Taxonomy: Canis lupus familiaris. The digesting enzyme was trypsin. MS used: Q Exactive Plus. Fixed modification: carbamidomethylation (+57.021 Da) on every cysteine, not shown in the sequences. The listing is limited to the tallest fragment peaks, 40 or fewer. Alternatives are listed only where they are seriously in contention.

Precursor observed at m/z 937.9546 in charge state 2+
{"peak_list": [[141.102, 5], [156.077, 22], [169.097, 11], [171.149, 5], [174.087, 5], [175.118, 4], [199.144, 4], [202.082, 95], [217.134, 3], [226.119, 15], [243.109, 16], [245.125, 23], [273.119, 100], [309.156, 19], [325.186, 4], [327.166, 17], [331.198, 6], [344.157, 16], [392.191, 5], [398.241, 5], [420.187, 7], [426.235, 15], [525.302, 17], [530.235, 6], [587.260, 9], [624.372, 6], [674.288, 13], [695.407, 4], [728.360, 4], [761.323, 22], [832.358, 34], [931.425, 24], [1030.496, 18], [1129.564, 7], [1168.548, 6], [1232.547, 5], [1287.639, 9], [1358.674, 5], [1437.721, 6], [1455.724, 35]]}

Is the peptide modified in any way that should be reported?
No.

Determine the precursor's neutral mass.
Take the m/z, subtract 1.00728, multiply what remains by 2, and you get 1873.895 Da.

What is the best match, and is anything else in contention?
NSAFPAGTVVVASSGWTSH
Assignment confidence: 0.99

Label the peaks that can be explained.
141.102 = internal PA-CO; 156.077 = y1; 169.097 = internal PA; 171.149 = internal VV-CO; 174.087 = a2; 199.144 = internal VV; 202.082 = b2; 226.119 = internal PAG; 243.109 = y2; 245.125 = a3; 273.119 = b3; 327.166 = internal PAGT; 344.157 = y3; 392.191 = a4; 420.187 = b4; 426.235 = internal PAGTV; 525.302 = internal PAGTVV; 530.235 = y4; 587.260 = y5; 674.288 = y6; 728.360 = y15(2+); 761.323 = y7; 832.358 = y8; 931.425 = y9; 1030.496 = y10; 1129.564 = y11; 1287.639 = y13; 1358.674 = y14; 1437.721 = y15-H2O; 1455.724 = y15